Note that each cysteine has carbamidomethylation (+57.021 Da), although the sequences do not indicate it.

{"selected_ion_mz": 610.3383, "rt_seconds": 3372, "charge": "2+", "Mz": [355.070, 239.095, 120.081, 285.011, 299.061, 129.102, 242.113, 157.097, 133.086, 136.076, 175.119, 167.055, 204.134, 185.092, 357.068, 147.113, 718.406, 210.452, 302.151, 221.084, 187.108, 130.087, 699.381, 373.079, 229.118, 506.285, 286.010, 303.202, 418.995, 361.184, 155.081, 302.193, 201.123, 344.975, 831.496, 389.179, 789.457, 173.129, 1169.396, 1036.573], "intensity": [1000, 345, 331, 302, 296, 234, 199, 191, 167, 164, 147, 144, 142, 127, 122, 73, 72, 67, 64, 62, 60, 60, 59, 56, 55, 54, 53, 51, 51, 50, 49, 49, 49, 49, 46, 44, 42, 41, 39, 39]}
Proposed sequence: SPGFITSNLVGK
Match confidence: firm
Mods: none
Chemical formula: C55H90N14O17
Mass error: +1.0 ppm
Explained intensity: 32%
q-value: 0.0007
Protein's organism: Phaeodactylum tricornutum
Peak labels: [(147.113, "y1"), (204.134, "y2"), (303.202, "y3"), (718.406, "y7"), (831.496, "y8"), (185.092, "b2"), (242.113, "b3"), (389.179, "b4"), (129.102, "y1-H2O"), (130.087, "y1-NH3"), (187.108, "y2-NH3"), (157.097, "a2"), (302.151, "internal PGF"), (120.081, "F immonium")]

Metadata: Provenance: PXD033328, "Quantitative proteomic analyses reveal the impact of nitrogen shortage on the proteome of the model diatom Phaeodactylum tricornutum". The sample analysed here came from Phaeodactylum tricornutum. Sample conditions: strain: Pt1 CCMP2561; material: cells; time: 7 days. Protease used: trypsin. Mass spectrometer: Q Exactive HF. Fragmentation method: HCD.